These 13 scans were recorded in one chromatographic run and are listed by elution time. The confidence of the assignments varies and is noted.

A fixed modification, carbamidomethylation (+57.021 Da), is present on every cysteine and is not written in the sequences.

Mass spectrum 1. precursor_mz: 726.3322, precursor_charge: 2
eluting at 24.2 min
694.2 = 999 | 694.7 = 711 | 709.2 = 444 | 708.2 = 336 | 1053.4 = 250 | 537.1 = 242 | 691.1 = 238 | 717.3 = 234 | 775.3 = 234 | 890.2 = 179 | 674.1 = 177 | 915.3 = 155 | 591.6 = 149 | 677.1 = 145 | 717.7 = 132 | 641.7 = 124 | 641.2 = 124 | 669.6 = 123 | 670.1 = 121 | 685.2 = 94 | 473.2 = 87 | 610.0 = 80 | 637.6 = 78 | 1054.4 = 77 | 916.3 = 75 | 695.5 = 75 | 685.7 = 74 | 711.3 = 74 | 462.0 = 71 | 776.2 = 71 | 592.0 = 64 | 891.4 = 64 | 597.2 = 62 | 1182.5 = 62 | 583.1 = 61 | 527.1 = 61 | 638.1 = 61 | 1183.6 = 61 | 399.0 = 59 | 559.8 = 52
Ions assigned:
537.1	y5
674.1	y6
775.3	y7
890.2	y8
1053.4	y9
527.1	y9²⁺
1182.5	y10
591.6	y10²⁺
641.7	y11²⁺
669.6	y12²⁺
399.0	b4
677.1	b6
915.3	b8
462.0	y4-H2O
717.3	prec-H2O²⁺
776.2	y7 13C
891.4	y8 13C
916.3	b8 13C
1054.4	y9 13C
Proposed sequence: IGVEYDTHGM(+15.99)TGR, near certain
PTMs: oxidation on M10
Monoisotopic mass: 1450.6511 Da
Share of listed intensity explained: 39%
Stretches of unproven order: G9-R13

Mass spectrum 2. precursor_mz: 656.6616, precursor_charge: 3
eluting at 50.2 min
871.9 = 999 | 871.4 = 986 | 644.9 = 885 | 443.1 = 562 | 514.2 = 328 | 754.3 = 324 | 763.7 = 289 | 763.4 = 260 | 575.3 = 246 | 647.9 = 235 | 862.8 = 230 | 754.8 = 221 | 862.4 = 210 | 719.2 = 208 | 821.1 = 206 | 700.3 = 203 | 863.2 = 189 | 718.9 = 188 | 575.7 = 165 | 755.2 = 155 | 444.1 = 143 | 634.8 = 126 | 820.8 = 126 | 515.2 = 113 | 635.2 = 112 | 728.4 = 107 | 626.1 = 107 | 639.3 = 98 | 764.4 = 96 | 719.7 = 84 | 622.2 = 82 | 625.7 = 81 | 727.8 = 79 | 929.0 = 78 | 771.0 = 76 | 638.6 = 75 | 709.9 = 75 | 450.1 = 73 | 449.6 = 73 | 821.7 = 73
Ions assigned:
443.1	y4
514.2	y5
700.3	y6
449.6	y8²⁺
821.1	y15²⁺
871.9	y16²⁺
634.8	b12²⁺
727.8	b13²⁺
763.7	b14²⁺
625.7	b12-H2O²⁺
718.9	b13-H2O²⁺
754.3	b14-H2O²⁺
444.1	y4 13C
515.2	y5 13C
Proposed sequence: ILTTGFHNEGPTWAPNGR, very likely
PTMs: none
Monoisotopic mass: 1966.9650 Da
Share of listed intensity explained: 41%
Stretches of unproven order: T4-G10, P11-T12, P15-R18

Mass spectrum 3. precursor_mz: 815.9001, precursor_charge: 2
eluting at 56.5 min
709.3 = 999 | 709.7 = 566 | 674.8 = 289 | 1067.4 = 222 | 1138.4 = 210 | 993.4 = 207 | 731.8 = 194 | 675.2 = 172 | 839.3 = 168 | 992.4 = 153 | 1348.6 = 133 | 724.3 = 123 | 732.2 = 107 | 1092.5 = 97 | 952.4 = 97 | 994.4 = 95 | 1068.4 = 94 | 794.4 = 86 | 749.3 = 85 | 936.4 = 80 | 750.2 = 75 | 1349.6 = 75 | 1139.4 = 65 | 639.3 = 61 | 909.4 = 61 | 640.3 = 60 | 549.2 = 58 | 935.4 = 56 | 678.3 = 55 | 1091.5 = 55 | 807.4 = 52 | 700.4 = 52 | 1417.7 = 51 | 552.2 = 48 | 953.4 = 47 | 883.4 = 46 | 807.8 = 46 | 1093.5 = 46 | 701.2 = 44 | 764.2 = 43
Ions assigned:
749.3	y6
992.4	y8
1091.5	y9
709.3	y12²⁺
639.3	b6
732.2	y6-NH3
Proposed sequence: ITPEVVGWAQCQDK, very likely
PTMs: only the fixed ones
Monoisotopic mass: 1629.7821 Da
Share of listed intensity explained: 28%
Stretches of unproven order: I1-T2, P3-V5, G7-W8, A9-K14

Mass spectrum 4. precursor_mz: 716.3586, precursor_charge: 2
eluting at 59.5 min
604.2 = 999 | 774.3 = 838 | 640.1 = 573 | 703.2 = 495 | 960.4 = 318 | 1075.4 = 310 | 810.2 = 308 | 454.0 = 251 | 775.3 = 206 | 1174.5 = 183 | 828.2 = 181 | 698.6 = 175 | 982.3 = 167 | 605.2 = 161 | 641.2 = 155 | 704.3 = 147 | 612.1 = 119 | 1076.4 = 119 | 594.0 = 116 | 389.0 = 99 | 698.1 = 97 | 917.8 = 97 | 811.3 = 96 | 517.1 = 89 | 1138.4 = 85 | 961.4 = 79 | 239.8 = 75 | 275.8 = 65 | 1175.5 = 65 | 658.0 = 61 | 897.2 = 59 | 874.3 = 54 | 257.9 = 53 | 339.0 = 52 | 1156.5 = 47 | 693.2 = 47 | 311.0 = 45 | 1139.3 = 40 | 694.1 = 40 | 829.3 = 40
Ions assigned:
389.0	y3
517.1	y4
604.2	y5
703.2	y6
774.3	y7
960.4	y8
1075.4	y9
1174.5	y10
257.9	b2
658.0	b5
828.2	b7
239.8	b2-H2O
339.0	b3-H2O
454.0	b4-H2O
640.1	b5-H2O
810.2	b7-H2O
897.2	b8-H2O
1138.4	b10-H2O
605.2	y5 13C
704.3	y6 13C
775.3	y7 13C
829.3	b7 13C
961.4	y8 13C
1076.4	y9 13C
1175.5	y10 13C
Proposed sequence: EQVDWAVSQIEK, near certain
PTMs: none
Monoisotopic mass: 1430.7042 Da
Share of listed intensity explained: 81%
Stretches of unproven order: E1-Q2, I10-K12

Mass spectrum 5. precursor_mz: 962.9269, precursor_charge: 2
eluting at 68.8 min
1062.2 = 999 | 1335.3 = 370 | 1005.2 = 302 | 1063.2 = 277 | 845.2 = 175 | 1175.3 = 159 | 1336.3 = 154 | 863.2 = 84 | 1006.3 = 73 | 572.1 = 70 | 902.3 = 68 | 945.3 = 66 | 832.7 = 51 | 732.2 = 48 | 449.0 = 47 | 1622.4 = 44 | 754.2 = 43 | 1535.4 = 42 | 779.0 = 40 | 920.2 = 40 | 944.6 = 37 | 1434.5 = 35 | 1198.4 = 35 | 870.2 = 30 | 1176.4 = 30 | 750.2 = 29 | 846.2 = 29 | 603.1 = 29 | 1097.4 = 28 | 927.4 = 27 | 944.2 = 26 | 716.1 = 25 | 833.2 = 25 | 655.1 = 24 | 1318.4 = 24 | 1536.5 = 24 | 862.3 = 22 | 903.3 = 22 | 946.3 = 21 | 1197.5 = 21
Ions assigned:
779.0	y6
1005.2	y8
1062.2	y9
1175.3	y10
1335.3	y11
1434.5	y12
1535.4	y13
832.7	y14²⁺
750.2	b6
863.2	b7
920.2	b8
1622.4	b14
1318.4	y11-NH3
572.1	b5-H2O
732.2	b6-H2O
845.2	b7-H2O
902.3	b8-H2O
1006.3	y8 13C
1063.2	y9 13C
1176.4	y10 13C
1336.3	y11 13C
1536.5	y13 13C
Proposed sequence: FIETVCIGPEDDMDQR, near certain
PTMs: only the fixed ones
Monoisotopic mass: 1923.8343 Da
Share of listed intensity explained: 85%
Stretches of unproven order: F1-I2, P9-E10, D11-D14, Q15-R16

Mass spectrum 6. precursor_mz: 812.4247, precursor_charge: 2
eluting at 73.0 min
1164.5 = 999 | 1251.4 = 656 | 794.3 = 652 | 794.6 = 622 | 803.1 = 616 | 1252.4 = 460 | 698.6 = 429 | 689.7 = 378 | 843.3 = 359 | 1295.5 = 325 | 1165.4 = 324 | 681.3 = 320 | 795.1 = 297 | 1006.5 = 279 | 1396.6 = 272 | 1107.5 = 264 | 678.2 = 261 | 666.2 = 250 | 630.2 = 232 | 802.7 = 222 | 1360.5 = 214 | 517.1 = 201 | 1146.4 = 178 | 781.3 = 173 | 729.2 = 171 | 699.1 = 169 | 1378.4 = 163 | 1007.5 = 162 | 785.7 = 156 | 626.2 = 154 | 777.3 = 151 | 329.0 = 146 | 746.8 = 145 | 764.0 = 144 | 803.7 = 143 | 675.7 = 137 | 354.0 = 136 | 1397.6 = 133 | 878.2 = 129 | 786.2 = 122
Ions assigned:
630.2	y6
729.2	y7
843.3	y8
1006.5	y9
1164.5	y11
1295.5	y12
1396.6	y13
698.6	y13²⁺
329.0	b3
781.3	b7
1378.4	b13
1146.4	y11-H2O
746.8	y14-H2O²⁺
878.2	b8-NH3
1360.5	b13-H2O
517.1	b5 or y5
1107.5	y10 or b10
803.1	prec-H2O²⁺
1007.5	y9 13C
1165.4	y11 13C
1397.6	y13 13C
Proposed sequence: INTMGTYNVIEAAVK, near certain
PTMs: none
Monoisotopic mass: 1622.8338 Da
Share of listed intensity explained: 52%
Stretches of unproven order: I1-N2, G5-T6, I10-A13, V14-K15

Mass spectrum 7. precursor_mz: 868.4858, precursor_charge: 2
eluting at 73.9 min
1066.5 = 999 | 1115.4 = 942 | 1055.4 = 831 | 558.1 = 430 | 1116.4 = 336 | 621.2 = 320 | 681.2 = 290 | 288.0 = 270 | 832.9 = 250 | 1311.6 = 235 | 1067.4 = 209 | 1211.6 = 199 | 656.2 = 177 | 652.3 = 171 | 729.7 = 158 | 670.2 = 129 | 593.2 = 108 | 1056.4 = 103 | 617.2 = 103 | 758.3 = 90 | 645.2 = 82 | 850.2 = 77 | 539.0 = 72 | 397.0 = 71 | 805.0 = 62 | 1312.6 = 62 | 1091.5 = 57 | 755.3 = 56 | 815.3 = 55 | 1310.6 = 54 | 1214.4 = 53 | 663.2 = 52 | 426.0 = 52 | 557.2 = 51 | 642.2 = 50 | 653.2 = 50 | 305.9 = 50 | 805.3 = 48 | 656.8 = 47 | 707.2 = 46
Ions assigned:
815.3	y9
1066.5	y12
755.3	y17²⁺
557.2	b6
670.2	b7
652.3	b7-H2O
653.2	b7-H2O 13C
1067.4	y12 13C
Proposed sequence: IIGTDGLPGPAGGIEAVAK, toss-up

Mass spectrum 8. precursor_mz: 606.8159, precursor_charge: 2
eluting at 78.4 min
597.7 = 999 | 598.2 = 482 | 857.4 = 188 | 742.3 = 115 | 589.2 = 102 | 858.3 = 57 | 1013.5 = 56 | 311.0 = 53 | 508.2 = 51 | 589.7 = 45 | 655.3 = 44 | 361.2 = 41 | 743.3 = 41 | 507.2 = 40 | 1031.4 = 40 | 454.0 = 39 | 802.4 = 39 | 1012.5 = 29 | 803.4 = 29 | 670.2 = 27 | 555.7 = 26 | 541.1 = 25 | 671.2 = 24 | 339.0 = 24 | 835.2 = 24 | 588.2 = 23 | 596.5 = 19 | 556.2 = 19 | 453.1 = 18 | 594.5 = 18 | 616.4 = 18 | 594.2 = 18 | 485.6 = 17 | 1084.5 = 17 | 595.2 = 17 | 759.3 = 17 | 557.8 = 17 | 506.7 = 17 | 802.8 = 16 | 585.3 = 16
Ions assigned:
361.2	y3
508.2	y4
655.3	y5
742.3	y6
857.4	y7
339.0	b4-NH3
454.0	b5-NH3
541.1	b6-NH3
835.2	b8-NH3
597.7	prec-H2O²⁺
743.3	y6 13C
858.3	y7 13C
Proposed sequence: QGGIDSFFTIK, near certain
PTMs: none
Monoisotopic mass: 1211.6186 Da
Share of listed intensity explained: 57%
Stretches of unproven order: Q1-I4, T9-K11

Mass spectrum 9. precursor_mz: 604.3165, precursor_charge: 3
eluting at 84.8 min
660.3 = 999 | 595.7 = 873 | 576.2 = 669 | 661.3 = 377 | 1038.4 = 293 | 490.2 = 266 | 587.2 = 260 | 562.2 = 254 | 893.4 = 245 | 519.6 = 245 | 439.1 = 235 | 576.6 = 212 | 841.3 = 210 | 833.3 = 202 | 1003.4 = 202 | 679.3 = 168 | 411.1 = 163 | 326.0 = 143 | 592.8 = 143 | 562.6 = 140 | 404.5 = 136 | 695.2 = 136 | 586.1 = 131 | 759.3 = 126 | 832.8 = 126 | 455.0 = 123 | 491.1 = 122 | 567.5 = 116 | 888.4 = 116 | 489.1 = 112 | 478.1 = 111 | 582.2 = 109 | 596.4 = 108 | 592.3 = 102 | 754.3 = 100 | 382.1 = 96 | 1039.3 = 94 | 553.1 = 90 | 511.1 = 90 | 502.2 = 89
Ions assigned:
490.2	y4
660.3	y6
888.4	y8
1003.4	y9
502.2	y9²⁺
587.2	y11²⁺
411.1	b3
695.2	b6
1038.4	b9
519.6	b9²⁺
576.2	b10²⁺
832.8	b15²⁺
595.7	b11-H2O²⁺
759.3	b14-H2O²⁺
1039.3	b9 13C
Proposed sequence: HCLLNGLDDIGLTLEK, near certain
PTMs: only the fixed ones
Monoisotopic mass: 1809.9295 Da
Share of listed intensity explained: 55%
Stretches of unproven order: H1-L3, L4-N5, G11-L12, T13-E15

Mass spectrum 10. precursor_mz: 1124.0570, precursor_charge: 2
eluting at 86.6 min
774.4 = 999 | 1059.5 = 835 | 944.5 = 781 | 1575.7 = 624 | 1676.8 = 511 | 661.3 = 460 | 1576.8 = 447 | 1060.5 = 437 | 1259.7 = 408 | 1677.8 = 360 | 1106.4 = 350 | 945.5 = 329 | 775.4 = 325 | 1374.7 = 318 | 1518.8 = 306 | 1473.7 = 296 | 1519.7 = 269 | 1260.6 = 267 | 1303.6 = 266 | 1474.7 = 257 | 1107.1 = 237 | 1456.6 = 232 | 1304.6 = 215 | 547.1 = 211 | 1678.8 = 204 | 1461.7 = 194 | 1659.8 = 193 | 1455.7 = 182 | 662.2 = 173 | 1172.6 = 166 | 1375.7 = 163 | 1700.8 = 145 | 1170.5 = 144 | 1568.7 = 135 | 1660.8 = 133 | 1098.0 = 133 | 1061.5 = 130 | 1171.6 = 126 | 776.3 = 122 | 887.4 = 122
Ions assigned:
547.1	y5
661.3	y6
774.4	y7
887.4	y8
944.5	y9
1059.5	y10
1172.6	y11
1259.7	y12
1374.7	y13
1461.7	y14
1518.8	y15
1575.7	y16
1676.8	y17
1303.6	b13
1473.7	b15
1700.8	b17
1659.8	y17-NH3
1170.5	b12-H2O
1455.7	b15-H2O
1456.6	b15-NH3
1568.7	b16-H2O
662.2	y6 13C
775.4	y7 13C
945.5	y9 13C
1060.5	y10 13C
1260.6	y12 13C
1304.6	b13 13C
1375.7	y13 13C
1474.7	b15 13C
1519.7	y15 13C
1576.8	y16 13C
1660.8	y17-NH3 13C
1677.8	y17 13C
Proposed sequence: INETLTGGSDSIDGILNSGIDR, near certain
PTMs: none
Monoisotopic mass: 2246.1026 Da
Share of listed intensity explained: 89%
Stretches of unproven order: I1-L5, S18-R22

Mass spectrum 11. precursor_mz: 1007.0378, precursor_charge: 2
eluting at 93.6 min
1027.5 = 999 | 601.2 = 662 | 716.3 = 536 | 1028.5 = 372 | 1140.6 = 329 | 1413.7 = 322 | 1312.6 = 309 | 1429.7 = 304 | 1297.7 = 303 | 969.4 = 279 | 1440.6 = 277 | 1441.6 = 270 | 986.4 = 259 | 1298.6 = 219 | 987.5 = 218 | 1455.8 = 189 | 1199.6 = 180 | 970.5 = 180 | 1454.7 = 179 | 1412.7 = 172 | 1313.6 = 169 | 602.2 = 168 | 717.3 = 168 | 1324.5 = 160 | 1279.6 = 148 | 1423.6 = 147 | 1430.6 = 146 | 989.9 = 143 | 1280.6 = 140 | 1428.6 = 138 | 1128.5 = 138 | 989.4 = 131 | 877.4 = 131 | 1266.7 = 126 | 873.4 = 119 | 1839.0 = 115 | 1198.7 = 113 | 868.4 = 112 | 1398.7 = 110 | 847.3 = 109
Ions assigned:
601.2	y5
716.3	y6
1027.5	y9
1140.6	y10
1312.6	y12
1440.6	y13
877.4	y16²⁺
873.4	b8
986.4	b9
1297.7	b12
1412.7	b13
1839.0	b17
1423.6	y13-NH3
969.4	b9-NH3
1279.6	b12-H2O
602.2	y5 13C
717.3	y6 13C
970.5	b9-NH3 13C
1028.5	y9 13C
1298.6	b12 13C
1313.6	y12 13C
1441.6	y13 13C
Proposed sequence: FIVNVQGDLPTIDPETVR, very likely
PTMs: none
Monoisotopic mass: 2012.0579 Da
Share of listed intensity explained: 68%
Stretches of unproven order: F1-I2, V3-V5, G7-D8, P10-I12, P14-V17

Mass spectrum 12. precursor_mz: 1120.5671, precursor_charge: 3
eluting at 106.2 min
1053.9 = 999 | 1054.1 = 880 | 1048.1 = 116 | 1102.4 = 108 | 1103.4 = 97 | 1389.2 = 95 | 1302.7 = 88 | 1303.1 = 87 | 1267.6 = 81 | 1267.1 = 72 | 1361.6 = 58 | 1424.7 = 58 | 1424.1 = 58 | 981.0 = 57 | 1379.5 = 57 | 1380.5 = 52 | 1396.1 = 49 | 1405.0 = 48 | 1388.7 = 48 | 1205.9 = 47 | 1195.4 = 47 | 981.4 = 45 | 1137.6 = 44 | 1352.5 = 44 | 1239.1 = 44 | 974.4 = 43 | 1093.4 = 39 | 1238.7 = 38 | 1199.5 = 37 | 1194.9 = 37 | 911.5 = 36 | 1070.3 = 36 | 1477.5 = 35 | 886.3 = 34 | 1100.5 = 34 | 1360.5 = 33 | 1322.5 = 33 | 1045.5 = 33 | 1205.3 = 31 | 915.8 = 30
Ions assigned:
911.5	y8
981.0	y19²⁺
1102.4	y21²⁺
1137.6	y22²⁺
1195.4	y23²⁺
1238.7	y24²⁺
1267.6	y25²⁺
1302.7	y26²⁺
1389.2	y28²⁺
1053.9	y32³⁺
1048.1	y32-H2O³⁺
Proposed sequence: TVPSQAGDAGSDALEPLVADATVLAVIQGHSNQK, very likely
PTMs: none
Monoisotopic mass: 3358.7005 Da
Share of listed intensity explained: 44%
Stretches of unproven order: T1-V2, P3-A6, G7-D8, L14-E15, P16-V26, I27-K34

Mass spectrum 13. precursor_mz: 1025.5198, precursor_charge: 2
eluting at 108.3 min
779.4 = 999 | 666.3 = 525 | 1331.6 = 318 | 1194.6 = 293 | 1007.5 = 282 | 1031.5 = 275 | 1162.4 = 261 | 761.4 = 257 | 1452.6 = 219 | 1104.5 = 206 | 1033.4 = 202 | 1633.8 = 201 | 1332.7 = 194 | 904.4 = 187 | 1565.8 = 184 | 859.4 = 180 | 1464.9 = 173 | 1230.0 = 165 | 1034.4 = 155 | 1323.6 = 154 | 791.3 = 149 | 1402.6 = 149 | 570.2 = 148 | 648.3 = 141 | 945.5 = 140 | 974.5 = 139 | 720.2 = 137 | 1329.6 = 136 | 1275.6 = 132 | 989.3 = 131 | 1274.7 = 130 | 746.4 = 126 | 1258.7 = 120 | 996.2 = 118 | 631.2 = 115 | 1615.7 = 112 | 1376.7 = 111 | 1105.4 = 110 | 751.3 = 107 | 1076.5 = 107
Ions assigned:
631.2	y5
746.4	y6
859.4	y7
974.5	y8
1031.5	y9
1194.6	y10
1323.6	y11
1452.6	y12
1565.8	y13
1076.5	b10
1633.8	b15
1402.6	b13-NH3
1615.7	b15-H2O
Proposed sequence: TAAQLLEEYGDLDTLLER, near certain
PTMs: none
Monoisotopic mass: 2049.0266 Da
Share of listed intensity explained: 28%
Stretches of unproven order: T1-L5, T14-L15, L16-R18

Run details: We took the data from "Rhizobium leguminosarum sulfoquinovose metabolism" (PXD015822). The specimen is from Rhizobium cf. leguminosarum. Recorded for this sample: material: whole cell lysate; treatment: sulfoquinovose. The peptides result from digestion with trypsin. Run on LTQ Orbitrap Elite, fragmented with CID. Fragment tolerance: 0.5 m/z.